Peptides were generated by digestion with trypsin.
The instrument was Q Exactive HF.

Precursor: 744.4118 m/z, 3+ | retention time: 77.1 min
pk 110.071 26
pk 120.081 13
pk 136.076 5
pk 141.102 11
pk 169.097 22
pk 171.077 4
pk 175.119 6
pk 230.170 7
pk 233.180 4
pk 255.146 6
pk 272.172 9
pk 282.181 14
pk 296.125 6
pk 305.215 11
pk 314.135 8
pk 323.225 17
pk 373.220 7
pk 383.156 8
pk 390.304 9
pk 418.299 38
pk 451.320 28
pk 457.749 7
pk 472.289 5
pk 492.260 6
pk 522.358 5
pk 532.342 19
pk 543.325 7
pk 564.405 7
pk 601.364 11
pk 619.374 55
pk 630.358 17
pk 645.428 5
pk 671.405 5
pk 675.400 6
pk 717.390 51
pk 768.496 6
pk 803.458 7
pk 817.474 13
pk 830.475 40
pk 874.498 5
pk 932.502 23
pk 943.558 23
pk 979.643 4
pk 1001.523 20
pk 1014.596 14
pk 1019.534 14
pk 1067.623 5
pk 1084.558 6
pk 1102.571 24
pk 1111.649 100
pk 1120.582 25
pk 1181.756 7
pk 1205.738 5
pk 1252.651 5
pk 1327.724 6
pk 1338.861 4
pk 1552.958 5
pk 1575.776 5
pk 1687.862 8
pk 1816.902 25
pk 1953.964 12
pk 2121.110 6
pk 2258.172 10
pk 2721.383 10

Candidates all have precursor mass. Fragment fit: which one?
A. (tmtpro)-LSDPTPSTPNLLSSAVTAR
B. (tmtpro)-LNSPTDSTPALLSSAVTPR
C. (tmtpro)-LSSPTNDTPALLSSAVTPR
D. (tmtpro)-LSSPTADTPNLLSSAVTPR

Option B. Series b and y, matched ions: 2 for A, 18 for B, 15 for C and 10 for D.

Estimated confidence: firm, 99%
What each peak is:
1111.649 → y11
619.374 → b3
717.390 → y7
830.475 → y8
418.299 → b1
1120.582 → b8
1102.571 → b8-H2O
932.502 → b6
943.558 → y9
169.097 → int(PA)
1001.523 → b7-H2O
532.342 → b2
630.358 → y6
282.181 → int(PAL)
1019.534 → b7
1014.596 → y10
817.474 → b5
601.364 → b3-H2O
305.215 → whole tag
141.102 → int(PA-CO)
272.172 → y2
390.304 → a1
314.135 → int(PTD)
373.220 → y3
543.325 → y5
296.125 → int(PTD-H2O)
255.146 → y2-NH3
175.119 → y1
472.289 → y4